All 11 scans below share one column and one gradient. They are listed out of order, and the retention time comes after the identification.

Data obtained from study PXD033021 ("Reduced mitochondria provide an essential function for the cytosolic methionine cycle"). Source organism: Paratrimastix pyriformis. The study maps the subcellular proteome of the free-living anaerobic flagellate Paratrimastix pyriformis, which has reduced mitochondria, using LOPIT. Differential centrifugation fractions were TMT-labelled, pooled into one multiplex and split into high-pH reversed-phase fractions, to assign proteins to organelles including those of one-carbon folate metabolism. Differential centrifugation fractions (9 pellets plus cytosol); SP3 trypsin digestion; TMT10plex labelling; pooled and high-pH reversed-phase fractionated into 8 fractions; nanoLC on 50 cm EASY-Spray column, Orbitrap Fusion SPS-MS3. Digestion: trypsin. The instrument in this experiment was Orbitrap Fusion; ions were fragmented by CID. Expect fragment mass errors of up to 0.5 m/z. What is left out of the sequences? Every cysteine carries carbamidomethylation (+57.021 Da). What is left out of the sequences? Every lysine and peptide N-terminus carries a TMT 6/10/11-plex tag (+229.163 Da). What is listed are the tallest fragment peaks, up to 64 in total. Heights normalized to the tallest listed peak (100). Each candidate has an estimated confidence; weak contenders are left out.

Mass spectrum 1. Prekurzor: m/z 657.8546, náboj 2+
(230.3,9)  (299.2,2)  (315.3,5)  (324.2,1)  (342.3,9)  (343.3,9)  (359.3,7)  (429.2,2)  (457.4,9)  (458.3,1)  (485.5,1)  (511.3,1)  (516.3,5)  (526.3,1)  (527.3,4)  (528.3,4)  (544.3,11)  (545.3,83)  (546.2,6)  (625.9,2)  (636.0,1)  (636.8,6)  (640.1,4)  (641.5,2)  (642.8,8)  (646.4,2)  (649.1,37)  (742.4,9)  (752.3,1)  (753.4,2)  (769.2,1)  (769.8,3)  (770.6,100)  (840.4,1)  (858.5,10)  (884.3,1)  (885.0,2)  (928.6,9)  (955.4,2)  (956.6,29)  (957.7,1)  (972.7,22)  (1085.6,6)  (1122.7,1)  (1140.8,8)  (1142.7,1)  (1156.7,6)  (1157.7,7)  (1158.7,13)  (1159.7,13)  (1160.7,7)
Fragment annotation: {"359.3": "y3", "545.3": "y4", "858.5": "y7", "972.7": "y8", "457.4": "b2", "544.3": "b3", "641.5": "b4", "770.6": "b5", "956.6": "b6", "1140.8": "b8", "342.3": "y3-NH3", "955.4": "y8-NH3", "315.3": "a1", "516.3": "a3", "928.6": "a6", "649.1": "prec-H2O^2", "458.3": "b2 iso1", "546.2": "y4 iso1", "957.7": "b6 iso1"}
Candidate: LNSPEWPSR, 99%
Elution time: 82.3 minutes

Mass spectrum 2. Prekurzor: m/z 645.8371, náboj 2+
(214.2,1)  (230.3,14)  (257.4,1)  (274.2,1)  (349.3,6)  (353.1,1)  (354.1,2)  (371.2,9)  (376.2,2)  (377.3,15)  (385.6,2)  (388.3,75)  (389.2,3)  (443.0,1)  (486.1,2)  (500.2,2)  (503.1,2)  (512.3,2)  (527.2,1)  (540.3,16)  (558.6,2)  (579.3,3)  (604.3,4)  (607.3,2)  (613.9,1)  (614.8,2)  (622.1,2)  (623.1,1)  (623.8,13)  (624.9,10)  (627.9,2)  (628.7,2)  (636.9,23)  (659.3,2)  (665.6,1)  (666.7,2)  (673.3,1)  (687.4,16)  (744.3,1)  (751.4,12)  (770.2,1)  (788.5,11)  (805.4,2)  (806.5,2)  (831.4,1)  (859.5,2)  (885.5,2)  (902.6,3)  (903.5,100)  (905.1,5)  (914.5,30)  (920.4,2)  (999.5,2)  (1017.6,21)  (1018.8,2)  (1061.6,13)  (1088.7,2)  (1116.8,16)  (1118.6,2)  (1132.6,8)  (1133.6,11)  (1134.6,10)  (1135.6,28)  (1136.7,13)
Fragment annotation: {"388.3": "y3", "604.3": "y5", "751.4": "y6", "914.5": "y7", "377.3": "b1", "540.3": "b2", "687.4": "b3", "788.5": "b4", "903.5": "b5", "1017.6": "b6", "1116.8": "b7", "371.2": "y3-NH3", "885.5": "b5-H2O", "349.3": "a1", "512.3": "a2", "1088.7": "a7", "636.9": "prec-H2O^2", "389.2": "y3 iso1", "1018.8": "b6 iso1"}
Candidate: FYFTDNVR, 99%
Elution time: 98.2 minutes

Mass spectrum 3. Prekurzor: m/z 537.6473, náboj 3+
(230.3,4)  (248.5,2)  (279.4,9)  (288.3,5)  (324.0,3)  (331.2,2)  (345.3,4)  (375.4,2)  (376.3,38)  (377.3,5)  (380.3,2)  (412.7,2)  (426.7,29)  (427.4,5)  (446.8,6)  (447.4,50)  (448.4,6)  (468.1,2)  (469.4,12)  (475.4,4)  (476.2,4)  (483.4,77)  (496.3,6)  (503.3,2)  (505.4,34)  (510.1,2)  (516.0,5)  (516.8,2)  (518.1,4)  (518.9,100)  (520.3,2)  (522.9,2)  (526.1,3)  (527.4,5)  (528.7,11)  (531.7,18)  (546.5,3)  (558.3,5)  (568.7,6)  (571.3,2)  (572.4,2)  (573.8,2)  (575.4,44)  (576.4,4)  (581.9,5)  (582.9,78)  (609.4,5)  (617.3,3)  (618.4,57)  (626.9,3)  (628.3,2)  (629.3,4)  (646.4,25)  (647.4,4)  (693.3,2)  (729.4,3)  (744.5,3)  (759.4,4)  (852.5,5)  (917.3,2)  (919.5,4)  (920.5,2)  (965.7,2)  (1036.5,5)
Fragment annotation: {"376.3": "y1", "447.4": "y2", "575.4": "y3", "288.3": "y3^2", "646.4": "y4", "759.4": "y5", "380.3": "y5^2", "626.9": "y10^2", "496.3": "b2", "609.4": "b3", "852.5": "b6", "426.7": "b6^2", "965.7": "b7", "483.4": "b7^2", "1036.5": "b8", "518.9": "b8^2", "582.9": "b9^2", "618.4": "b10^2", "279.4": "y3-H2O^2", "331.2": "a1", "531.7": "prec-H2O^3", "377.3": "y1 iso1", "448.4": "y2 iso1", "576.4": "y3 iso1", "647.4": "y4 iso1"}
Candidate: EHLGGELAQAK, 99%
Elution time: 63.0 minutes

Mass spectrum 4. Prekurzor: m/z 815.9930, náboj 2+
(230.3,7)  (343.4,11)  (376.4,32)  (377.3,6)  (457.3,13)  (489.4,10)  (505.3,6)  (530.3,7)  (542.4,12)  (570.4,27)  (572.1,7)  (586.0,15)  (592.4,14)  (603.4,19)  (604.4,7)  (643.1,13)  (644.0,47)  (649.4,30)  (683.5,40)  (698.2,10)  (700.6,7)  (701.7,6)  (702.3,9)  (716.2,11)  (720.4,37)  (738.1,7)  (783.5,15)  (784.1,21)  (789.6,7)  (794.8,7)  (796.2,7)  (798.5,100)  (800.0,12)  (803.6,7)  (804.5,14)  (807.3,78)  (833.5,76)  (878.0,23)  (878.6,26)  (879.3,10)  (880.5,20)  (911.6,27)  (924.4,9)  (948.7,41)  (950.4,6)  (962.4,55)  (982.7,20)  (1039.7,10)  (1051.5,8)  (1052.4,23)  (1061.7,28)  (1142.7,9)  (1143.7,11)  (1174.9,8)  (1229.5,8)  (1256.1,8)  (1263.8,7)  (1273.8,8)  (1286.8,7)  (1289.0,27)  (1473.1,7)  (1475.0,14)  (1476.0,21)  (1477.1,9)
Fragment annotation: {"376.4": "y1", "505.3": "y2", "592.4": "y3", "649.4": "y4", "720.4": "y5", "833.5": "y6", "948.7": "y7", "1061.7": "y8", "1174.9": "y9", "1289.0": "y10", "343.4": "b1", "457.3": "b2", "570.4": "b3", "683.5": "b4", "798.5": "b5", "911.6": "b6", "982.7": "b7", "1039.7": "b8", "542.4": "a3", "807.3": "prec-H2O^2", "377.3": "y1 iso1"}
Candidate: LNLIDLAGSEK, 99%
Elution time: 126.9 minutes

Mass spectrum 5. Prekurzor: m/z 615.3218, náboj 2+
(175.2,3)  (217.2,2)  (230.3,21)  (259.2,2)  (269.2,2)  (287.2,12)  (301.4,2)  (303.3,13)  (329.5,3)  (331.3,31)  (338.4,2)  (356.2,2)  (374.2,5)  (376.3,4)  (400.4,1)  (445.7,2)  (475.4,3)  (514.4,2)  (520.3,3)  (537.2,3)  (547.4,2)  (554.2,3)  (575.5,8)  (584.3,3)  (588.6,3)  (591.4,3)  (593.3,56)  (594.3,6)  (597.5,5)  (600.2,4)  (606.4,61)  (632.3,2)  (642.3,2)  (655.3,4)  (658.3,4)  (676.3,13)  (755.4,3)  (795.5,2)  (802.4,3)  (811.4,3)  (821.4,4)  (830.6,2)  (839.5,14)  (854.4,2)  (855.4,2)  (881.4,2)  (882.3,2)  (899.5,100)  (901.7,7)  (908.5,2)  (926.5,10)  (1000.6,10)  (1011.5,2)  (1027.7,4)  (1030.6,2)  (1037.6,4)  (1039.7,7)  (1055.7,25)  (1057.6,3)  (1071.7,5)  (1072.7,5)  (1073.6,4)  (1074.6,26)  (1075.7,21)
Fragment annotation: {"175.2": "y1", "554.2": "y4", "655.3": "y5", "802.4": "y6", "899.5": "y7", "331.3": "b1", "575.5": "b3", "676.3": "b4", "839.5": "b5", "926.5": "b6", "1055.7": "b7", "287.2": "y2-NH3", "374.2": "y3-NH3", "537.2": "y4-NH3", "881.4": "y7-H2O", "821.4": "b5-H2O", "908.5": "b6-H2O", "1037.6": "b7-H2O", "303.3": "a1", "400.4": "a2", "547.4": "a3", "1027.7": "a7", "606.4": "prec-H2O^2"}
Candidate: TPFTYSER, 99%
Elution time: 70.4 minutes

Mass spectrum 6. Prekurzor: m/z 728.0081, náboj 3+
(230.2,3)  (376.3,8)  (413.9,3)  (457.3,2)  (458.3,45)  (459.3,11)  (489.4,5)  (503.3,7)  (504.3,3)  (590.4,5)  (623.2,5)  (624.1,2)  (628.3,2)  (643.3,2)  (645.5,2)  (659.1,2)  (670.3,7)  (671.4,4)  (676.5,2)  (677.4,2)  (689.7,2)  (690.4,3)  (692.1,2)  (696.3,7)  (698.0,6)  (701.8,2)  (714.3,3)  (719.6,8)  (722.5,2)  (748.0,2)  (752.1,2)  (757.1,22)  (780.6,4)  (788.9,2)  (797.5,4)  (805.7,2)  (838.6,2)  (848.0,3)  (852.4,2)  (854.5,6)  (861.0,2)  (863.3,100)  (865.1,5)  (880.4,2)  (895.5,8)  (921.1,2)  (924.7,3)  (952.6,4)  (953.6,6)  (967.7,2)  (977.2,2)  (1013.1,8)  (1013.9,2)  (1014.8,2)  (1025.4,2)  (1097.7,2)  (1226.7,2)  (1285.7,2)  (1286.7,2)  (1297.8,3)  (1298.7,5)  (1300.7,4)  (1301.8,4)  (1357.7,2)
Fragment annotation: {"623.2": "y5", "752.1": "y6", "376.3": "y6^2", "1025.4": "y8", "757.1": "y12^2", "863.3": "y14^2", "458.3": "b2", "670.3": "b4", "413.9": "b5^2", "780.6": "b11^2", "924.7": "b14^2", "459.3": "b2 iso1", "624.1": "y5 iso1", "671.4": "b4 iso1"}
Candidate: LDPDRAPYCIECGACR, 99%
Elution time: 83.0 minutes

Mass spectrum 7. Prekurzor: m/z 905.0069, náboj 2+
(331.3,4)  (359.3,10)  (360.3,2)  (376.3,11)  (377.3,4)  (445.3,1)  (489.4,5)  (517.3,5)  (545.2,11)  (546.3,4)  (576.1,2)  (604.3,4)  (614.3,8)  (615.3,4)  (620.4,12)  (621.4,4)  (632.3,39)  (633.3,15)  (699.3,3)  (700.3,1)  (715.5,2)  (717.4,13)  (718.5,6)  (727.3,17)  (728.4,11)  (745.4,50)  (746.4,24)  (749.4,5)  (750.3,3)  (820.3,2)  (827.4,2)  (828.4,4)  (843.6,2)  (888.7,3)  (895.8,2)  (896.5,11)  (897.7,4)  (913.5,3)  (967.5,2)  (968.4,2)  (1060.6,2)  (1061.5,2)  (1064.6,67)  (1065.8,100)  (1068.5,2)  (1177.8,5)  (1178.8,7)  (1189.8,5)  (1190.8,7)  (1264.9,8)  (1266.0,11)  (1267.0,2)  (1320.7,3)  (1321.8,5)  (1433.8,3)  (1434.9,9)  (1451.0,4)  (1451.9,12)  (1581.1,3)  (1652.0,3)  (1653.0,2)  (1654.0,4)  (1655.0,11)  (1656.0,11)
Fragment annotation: {"376.3": "y1", "489.4": "y2", "620.4": "y3", "749.4": "y4", "967.5": "y6", "1064.6": "y7", "1177.8": "y8", "1264.9": "y9", "1451.0": "y10", "359.3": "b1", "545.2": "b2", "632.3": "b3", "745.4": "b4", "913.5": "b6", "1060.6": "b7", "1189.8": "b8", "1320.7": "b9", "614.3": "b3-H2O", "727.3": "b4-H2O", "331.3": "a1", "517.3": "a2", "604.3": "a3", "717.4": "a4", "360.3": "b1 iso1", "377.3": "y1 iso1", "546.3": "b2 iso1", "621.4": "y3 iso1", "633.3": "b3 iso1", "728.4": "b4-H2O iso1", "746.4": "b4 iso1", "750.3": "y4 iso1"}
Candidate: EWSIPAFEMIK, 99%
Elution time: 146.9 minutes

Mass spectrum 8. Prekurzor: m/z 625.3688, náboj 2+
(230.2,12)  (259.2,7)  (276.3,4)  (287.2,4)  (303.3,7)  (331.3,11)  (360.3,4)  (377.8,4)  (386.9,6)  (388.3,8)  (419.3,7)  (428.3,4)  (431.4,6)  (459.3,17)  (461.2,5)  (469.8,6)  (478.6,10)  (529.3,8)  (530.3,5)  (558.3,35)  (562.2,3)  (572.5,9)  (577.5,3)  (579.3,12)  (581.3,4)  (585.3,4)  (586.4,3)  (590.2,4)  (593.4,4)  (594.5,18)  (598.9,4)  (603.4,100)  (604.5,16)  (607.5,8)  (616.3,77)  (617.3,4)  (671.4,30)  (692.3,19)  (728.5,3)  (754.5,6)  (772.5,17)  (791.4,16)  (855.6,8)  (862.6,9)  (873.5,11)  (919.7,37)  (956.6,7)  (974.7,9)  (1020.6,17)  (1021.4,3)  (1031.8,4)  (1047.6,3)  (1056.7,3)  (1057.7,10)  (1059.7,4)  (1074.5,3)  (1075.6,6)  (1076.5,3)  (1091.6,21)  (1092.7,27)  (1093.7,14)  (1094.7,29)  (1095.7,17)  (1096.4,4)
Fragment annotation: {"276.3": "y2", "579.3": "y5", "692.3": "y6", "791.4": "y7", "862.6": "y8", "919.7": "y9", "331.3": "b1", "388.3": "b2", "459.3": "b3", "558.3": "b4", "671.4": "b5", "772.5": "b6", "873.5": "b7", "974.7": "b8", "1075.6": "b9", "259.2": "y2-NH3", "461.2": "y4-NH3", "754.5": "b6-H2O", "855.6": "b7-H2O", "956.6": "b8-H2O", "1057.7": "b9-H2O", "303.3": "a1", "431.4": "a3", "1047.6": "a9", "616.3": "prec-H2O^2", "1076.5": "b9 iso1"}
Candidate: TGAVITTTTR, 99%
Elution time: 56.1 minutes

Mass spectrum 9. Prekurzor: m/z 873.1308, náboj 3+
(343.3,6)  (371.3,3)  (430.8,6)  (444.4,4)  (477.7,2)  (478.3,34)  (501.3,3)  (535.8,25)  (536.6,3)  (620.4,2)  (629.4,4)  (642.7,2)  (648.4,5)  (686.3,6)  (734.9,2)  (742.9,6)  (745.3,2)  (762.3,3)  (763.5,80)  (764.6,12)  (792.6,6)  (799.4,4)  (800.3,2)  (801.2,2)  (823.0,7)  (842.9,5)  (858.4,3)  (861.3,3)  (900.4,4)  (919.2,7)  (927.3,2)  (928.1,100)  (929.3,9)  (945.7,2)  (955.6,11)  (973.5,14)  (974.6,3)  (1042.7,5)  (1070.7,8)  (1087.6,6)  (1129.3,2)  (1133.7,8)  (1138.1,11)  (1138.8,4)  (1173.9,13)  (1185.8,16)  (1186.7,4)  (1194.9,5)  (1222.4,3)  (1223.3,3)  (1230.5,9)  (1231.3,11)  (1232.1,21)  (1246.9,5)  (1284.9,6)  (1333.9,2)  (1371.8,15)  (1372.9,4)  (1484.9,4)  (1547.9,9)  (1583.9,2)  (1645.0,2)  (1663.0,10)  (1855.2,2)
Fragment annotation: {"629.4": "y3", "792.6": "y4", "955.6": "y5", "478.3": "y5^2", "1070.7": "y6", "535.8": "y6^2", "1185.8": "y7", "1284.9": "y8", "1371.8": "y9", "1484.9": "y10", "742.9": "y10^2", "928.1": "y13^2", "1087.6": "y16^2", "1138.1": "y17^2", "343.3": "b1", "444.4": "b2", "501.3": "b3", "648.4": "b4", "763.5": "b5", "973.5": "b7", "1133.7": "b8", "1246.9": "b9", "1333.9": "b10", "1547.9": "b12", "1663.0": "b13", "1173.9": "b16^2", "1222.4": "b17^2", "919.2": "y13-H2O^2", "1129.3": "y17-H2O^2", "945.7": "a7", "764.6": "b5 iso1", "974.6": "b7 iso1", "1186.7": "y7 iso1", "1372.9": "y9 iso1"}
Candidate: LTGFDPLCISVDDYYKPR, 99%
Elution time: 137.0 minutes

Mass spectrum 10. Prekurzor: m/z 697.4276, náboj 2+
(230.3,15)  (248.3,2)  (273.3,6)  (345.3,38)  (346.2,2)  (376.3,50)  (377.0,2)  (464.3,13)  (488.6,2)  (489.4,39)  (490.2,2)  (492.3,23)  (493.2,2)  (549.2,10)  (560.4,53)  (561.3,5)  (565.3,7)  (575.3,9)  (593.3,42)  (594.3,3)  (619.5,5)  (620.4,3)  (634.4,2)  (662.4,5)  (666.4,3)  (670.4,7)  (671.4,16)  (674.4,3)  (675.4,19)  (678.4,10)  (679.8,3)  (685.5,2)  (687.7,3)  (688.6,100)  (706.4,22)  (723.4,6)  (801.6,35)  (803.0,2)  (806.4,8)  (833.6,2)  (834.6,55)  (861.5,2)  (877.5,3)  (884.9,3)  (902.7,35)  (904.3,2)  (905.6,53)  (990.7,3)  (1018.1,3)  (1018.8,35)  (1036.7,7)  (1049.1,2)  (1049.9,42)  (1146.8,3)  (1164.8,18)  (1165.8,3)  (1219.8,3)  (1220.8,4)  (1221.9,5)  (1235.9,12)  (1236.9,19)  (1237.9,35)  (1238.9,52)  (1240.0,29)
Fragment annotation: {"376.3": "y1", "489.4": "y2", "560.4": "y3", "801.6": "y5", "902.7": "y6", "1049.9": "y7", "345.3": "b1", "492.3": "b2", "593.3": "b3", "706.4": "b4", "834.6": "b5", "905.6": "b6", "1018.8": "b7", "671.4": "y4-NH3", "575.3": "b3-H2O", "464.3": "a2", "565.3": "a3", "678.4": "a4", "877.5": "a6", "990.7": "a7", "490.2": "y2 iso1", "493.2": "b2 iso1", "561.3": "y3 iso1", "594.3": "b3 iso1"}
Candidate: DFTLQALK, 99%
Elution time: 112.2 minutes

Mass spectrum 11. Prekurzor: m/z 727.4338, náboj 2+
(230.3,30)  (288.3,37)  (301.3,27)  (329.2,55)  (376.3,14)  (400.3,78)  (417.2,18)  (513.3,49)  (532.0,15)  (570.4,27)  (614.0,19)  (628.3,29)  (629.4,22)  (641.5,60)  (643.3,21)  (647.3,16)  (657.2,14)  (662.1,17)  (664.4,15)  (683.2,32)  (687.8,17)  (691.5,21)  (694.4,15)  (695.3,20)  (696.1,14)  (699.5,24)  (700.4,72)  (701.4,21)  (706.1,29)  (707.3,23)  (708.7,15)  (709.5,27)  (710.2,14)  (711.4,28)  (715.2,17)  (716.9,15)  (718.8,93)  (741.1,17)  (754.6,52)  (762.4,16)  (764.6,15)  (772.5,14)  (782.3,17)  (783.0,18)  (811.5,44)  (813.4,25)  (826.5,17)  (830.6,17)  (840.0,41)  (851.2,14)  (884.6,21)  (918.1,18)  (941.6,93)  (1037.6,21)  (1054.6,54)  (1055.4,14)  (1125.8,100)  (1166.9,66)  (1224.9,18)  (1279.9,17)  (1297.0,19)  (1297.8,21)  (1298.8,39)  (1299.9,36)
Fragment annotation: {"288.3": "y2", "417.2": "y3", "643.3": "y5", "700.4": "y6", "813.4": "y7", "884.6": "y8", "941.6": "y9", "1054.6": "y10", "1125.8": "y11", "329.2": "b1", "400.3": "b2", "513.3": "b3", "570.4": "b4", "641.5": "b5", "754.6": "b6", "811.5": "b7", "1037.6": "b9", "1166.9": "b10", "1279.9": "b11", "301.3": "a1", "718.8": "prec-H2O^2", "701.4": "y6 iso1", "1055.4": "y10 iso1"}
Candidate: VALGALGPEELR, 99%
Elution time: 109.7 minutes